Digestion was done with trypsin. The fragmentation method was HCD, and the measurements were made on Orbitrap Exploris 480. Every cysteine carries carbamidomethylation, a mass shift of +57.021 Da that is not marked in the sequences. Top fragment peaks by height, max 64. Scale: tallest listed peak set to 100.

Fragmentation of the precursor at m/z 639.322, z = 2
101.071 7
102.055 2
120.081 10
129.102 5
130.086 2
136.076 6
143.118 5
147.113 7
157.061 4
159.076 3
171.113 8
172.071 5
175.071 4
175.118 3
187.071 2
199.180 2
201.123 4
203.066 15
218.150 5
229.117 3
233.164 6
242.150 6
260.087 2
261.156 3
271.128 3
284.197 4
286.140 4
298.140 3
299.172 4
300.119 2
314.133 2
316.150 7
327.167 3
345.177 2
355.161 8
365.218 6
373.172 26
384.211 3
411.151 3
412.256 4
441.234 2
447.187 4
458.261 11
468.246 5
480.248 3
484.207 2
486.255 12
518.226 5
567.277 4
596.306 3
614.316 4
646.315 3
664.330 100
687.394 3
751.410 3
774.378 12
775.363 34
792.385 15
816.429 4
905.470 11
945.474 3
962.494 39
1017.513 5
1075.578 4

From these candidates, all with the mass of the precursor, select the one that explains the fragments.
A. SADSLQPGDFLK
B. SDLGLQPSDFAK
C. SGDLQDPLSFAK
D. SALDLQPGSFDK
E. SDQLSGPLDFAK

Option B.

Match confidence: 0.99
Identified fragments: 101.07 is imm Q | 120.08 is imm F | 129.10 is y1-H2O | 130.09 is y1-NH3 | 143.12 is internal LG-CO | 147.11 is y1 | 171.11 is internal LG | 175.07 is a2 | 201.12 is y2-NH3 | 203.07 is b2 | 218.15 is y2 | 229.12 is internal DL | 242.15 is internal LQ | 284.20 is internal LGL | 286.14 is internal DLG | 298.14 is b3-H2O | 299.17 is internal GLQ | 300.12 is internal PSD | 316.15 is b3 | 345.18 is a4 | 355.16 is b4-H2O | 365.22 is y3 | 373.17 is b4 | 412.26 is internal LGLQ | 447.19 is internal PSDF | 458.26 is a5 | 468.25 is b5-H2O | 480.25 is y4 | 486.26 is b5 | 518.23 is internal PSDFA | 567.28 is y5 | 596.31 is b6-H2O | 614.32 is b6 | 646.32 is y6-H2O | 664.33 is y6 | 774.38 is y7-H2O | 775.36 is y7-NH3 | 792.39 is y7 | 905.47 is y8 | 945.47 is y9-NH3 | 962.49 is y9 | 1075.58 is y10